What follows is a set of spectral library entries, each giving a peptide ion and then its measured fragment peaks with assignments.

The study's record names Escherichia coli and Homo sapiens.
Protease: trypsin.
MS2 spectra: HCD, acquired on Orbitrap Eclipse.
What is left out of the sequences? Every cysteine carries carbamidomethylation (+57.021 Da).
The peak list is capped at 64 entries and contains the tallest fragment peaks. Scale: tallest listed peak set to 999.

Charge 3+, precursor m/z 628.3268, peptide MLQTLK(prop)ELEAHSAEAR
120.081	90	?
129.102	108	?
136.076	121	?
140.107	204	?
159.076	133	?
172.115	114	?
173.128	67	?
175.119	165	y1
185.092	71	?
186.123	372	?
187.144	75	?
195.076	67	?
199.180	115	?
201.123	90	?
204.134	118	?
211.144	70	?
213.087	65	?
214.119	77	?
215.139	87	?
217.137	434	a2
229.118	117	?
245.132	107	b2
246.156	123	y2
254.150	227	?
272.172	134	?
367.198	86	?
369.177	70	?
387.188	115	?
434.766	426	?
533.268	144	y5
534.761	68	?
540.950	137	?
543.361	82	?
554.809	395	?
555.275	69	?
556.771	116	y10++
648.831	259	y11++
670.327	139	y6
672.404	162	?
684.379	86	?
695.347	172	?
699.452	71	?
702.346	170	?
705.374	148	y12++
712.380	71	?
741.364	163	y7
755.896	251	y13++
771.472	81	?
799.405	146	?
810.921	125	y14-H2O++
811.416	177	y14-NH3++
815.429	90	?
819.926	123	y14++
835.416	263	?
868.525	999	?
870.406	140	y8
898.473	107	?
944.471	126	?
983.549	229	?
1028.609	105	?
1075.512	189	?
1108.608	205	?
1112.531	193	y10
1296.652	94	y11
Confidence in the match: 90%

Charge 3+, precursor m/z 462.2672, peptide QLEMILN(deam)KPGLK
100.112	305	?
102.055	97	E immonium
104.053	116	M immonium
110.071	117	?
120.081	315	?
129.102	350	y1-H2O
130.086	113	y1-NH3
136.076	138	?
140.107	193	?
143.118	124	?
147.113	175	y1
159.113	130	y3++
175.119	282	?
181.545	76	?
183.149	154	?
185.092	71	?
187.144	149	?
197.128	408	?
199.180	96	?
201.123	178	?
211.144	151	?
214.155	96	a2
215.139	92	?
217.137	178	?
224.139	81	b2-H2O
225.123	130	b2-NH3
226.118	80	?
233.096	93	EM-CO internal
235.119	81	?
236.647	102	?
244.129	79	N(deam)K internal
260.197	89	y2
261.090	110	EM internal
268.166	96	PGL internal
288.203	81	?
327.144	80	?
329.200	111	y6++
341.018	75	?
353.182	203	b3-H2O
354.166	214	b3-NH3
359.028	240	?
369.182	104	?
371.193	103	b3
375.235	92	?
385.742	170	y7++
396.261	74	y4-H2O
414.271	999	y4
429.089	154	?
472.288	506	?
483.267	132	?
484.222	354	b4-H2O
542.366	197	y5
569.268	86	?
577.277	72	?
597.306	212	b5-H2O
612.383	99	?
613.385	177	?
657.393	635	y6
668.335	109	?
712.453	116	?
718.423	84	?
770.477	374	y7
815.403	148	?
817.492	77	?
Confidence in the match: 99%